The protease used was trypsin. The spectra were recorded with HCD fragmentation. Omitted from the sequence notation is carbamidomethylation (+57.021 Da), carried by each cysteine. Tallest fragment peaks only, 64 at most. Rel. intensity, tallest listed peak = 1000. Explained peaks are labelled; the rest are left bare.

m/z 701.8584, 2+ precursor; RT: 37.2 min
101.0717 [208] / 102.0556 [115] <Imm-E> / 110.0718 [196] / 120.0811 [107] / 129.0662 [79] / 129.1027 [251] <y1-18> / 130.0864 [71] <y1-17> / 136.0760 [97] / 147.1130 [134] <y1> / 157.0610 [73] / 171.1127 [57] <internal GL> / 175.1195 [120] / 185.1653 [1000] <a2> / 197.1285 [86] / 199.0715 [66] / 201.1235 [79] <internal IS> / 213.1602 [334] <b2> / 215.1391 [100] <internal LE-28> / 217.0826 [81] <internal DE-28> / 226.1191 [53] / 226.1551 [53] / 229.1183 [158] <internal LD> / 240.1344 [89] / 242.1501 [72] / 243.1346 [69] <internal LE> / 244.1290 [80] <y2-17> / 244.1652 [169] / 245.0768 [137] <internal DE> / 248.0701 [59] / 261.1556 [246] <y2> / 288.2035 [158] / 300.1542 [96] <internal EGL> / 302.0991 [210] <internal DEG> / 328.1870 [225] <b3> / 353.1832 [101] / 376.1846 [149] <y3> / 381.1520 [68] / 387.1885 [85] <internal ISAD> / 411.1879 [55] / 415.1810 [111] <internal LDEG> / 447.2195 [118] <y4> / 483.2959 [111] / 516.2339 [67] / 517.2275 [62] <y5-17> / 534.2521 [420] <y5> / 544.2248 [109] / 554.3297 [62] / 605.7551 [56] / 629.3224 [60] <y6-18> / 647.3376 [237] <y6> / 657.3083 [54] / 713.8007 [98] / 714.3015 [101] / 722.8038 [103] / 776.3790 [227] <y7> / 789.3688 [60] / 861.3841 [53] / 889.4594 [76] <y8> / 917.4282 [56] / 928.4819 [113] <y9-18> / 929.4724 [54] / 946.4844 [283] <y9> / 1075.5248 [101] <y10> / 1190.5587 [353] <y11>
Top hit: VLDEGLEISADNK
P(correct): 99%
Modified residues: none; Chemical formula: C59H99N15O24; Theoretical neutral mass: 1401.6987 Da; Observed mass: 1401.702 Da